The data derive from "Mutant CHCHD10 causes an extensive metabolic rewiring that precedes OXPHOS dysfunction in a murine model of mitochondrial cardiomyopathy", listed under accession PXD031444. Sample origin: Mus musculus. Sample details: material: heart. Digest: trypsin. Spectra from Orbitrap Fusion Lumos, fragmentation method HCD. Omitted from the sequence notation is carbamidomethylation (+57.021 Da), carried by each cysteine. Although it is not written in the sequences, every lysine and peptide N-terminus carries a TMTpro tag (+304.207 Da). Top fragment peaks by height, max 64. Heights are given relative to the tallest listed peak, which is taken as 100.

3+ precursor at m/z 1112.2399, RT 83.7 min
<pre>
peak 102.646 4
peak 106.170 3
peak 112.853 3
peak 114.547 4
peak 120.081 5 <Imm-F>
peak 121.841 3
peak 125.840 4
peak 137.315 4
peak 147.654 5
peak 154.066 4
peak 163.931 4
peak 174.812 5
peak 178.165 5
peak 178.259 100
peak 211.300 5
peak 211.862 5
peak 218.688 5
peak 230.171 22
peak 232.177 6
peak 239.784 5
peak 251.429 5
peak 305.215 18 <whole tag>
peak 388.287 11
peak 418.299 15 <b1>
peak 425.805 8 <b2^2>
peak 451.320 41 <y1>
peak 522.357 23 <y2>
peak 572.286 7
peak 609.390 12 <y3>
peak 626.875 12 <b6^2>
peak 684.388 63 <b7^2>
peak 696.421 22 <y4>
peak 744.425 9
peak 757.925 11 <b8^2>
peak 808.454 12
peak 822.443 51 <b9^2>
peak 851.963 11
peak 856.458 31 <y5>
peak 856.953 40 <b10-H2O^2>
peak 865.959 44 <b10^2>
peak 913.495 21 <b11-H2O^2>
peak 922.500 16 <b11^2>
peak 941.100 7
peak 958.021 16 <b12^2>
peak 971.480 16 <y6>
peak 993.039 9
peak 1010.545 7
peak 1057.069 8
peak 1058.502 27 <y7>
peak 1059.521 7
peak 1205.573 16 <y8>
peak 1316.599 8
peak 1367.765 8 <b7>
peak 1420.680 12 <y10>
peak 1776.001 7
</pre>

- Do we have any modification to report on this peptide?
  No modification to report.

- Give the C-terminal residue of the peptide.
  Lysine, i.e. K.

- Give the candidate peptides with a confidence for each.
  IKSGEEDFESLASQFSDCSSAK 0.99

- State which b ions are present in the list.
  b1, b2, b6, b7, b8, b9, b10, b11 and b12.

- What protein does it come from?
  Peptidyl-prolyl cis-trans isomerase NIMA-interacting 1 (Pin1, Q9QUR7), residues 98 to 119 (shared; other genes: 1).

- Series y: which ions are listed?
  y1, y2, y3, y4, y5, y6, y7, y8 and y10.